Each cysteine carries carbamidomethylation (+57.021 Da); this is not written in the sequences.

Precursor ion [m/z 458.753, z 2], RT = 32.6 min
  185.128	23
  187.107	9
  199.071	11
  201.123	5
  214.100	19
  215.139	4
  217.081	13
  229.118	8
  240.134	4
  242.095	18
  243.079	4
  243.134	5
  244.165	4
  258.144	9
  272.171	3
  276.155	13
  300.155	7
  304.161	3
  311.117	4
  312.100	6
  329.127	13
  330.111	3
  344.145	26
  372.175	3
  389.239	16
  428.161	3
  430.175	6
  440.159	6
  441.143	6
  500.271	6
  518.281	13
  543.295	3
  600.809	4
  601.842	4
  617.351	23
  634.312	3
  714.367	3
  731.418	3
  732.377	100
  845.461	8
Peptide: ALDVELEK
Est. probability: 99%
Mods: none; Elemental formula: C40H69N9O15; Calculated monoisotopic mass: 915.4913 Da; Explained intensity: 64%; Backbone bonds with an ion: 6 of 7; Protein: SPX domain-containing protein (CTHT_0004940, G0RY04); Location: 175-182; Order not shown by the fragments: E7-K8
Assignments: 276.155 y2+, 389.239 y3+, 518.281 y4+, 617.351 y5+, 732.377 y6+, 845.461 y7+, 185.128 b2+, 300.155 b3+, 258.144 y2-H2O+, 500.271 y4-H2O+, 714.367 y6-H2O+, 201.123 internal LD-CO, 215.139 internal EL-CO, 229.118 internal LD, 243.134 internal EL, 344.145 internal DVE, 372.175 internal ELE

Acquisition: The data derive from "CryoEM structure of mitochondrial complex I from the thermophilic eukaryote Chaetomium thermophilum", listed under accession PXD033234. Species of origin: Thermochaetoides thermophila. Mitochondrial complex I was purified from the thermophilic fungus Chaetomium thermophilum for a cryo-EM structure study. A single proteomic run checks the protein composition of the purified complex. Digested with trypsin. Fragment spectra were generated by HCD and measured on Orbitrap Fusion Lumos.